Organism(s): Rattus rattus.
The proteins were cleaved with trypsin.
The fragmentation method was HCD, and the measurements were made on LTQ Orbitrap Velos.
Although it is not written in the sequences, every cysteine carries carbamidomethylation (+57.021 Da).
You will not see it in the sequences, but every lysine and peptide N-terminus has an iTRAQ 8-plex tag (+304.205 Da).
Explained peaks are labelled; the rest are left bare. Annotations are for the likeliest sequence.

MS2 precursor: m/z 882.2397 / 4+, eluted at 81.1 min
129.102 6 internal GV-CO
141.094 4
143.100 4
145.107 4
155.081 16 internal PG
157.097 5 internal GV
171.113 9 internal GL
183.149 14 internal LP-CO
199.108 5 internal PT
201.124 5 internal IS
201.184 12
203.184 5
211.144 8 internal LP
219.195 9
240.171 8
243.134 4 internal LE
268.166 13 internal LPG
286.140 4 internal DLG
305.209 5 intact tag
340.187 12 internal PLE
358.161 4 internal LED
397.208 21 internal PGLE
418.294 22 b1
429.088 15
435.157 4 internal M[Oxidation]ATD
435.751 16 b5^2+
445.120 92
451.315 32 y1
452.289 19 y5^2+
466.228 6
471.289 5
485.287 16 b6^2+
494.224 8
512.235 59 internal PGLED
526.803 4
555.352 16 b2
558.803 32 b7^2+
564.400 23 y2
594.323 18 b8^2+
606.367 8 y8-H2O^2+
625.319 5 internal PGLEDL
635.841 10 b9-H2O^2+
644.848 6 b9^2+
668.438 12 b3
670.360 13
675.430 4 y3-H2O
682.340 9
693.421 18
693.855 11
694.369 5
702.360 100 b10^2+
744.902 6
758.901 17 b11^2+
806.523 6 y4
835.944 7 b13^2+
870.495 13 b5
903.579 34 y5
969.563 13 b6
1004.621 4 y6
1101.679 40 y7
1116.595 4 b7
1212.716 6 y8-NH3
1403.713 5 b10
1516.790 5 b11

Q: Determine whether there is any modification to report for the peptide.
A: The answer is yes: oxidation on M7.

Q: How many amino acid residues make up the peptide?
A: Residue count: 27.

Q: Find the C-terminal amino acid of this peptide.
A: That is lysine (K).

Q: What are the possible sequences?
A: IHISDVM[Oxidation]ATDLPGLEDLGVQPTPLELK (confidence 0.99)

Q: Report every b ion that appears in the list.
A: b1, b2, b3, b5, b6, b7, b8, b9, b10, b11 and b13.